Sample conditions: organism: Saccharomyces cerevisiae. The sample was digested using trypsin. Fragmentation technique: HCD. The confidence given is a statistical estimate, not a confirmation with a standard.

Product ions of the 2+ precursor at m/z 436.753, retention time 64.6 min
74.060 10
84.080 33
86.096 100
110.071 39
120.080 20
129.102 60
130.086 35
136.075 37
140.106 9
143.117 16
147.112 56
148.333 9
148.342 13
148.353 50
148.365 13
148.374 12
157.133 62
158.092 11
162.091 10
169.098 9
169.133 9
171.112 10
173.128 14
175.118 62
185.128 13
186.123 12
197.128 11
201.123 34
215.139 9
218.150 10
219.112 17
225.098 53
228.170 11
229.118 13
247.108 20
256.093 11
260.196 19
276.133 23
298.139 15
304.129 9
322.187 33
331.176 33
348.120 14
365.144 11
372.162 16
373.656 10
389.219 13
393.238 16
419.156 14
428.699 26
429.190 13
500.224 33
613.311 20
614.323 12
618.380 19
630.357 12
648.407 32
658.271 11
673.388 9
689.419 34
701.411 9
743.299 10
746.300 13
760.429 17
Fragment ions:
immonium K-NH3 84.08
immonium L/I 86.10
immonium H 110.07
immonium F 120.08
y1-H2O+ 129.10
y1-NH3+ 130.09
y1+ 147.11
b2+ 225.10
y2+ 260.20
b3+ 372.16
FQI internal 389.22
y6++ 393.24
b4+ 500.22
b5+ 613.31
y5+ 648.41
Rank 1: SHFQIIK - 99%
PTMs: none; Formula: C41H65N11O10; Theoretical neutral mass: 871.4916 Da; Residues the ladder does not order: none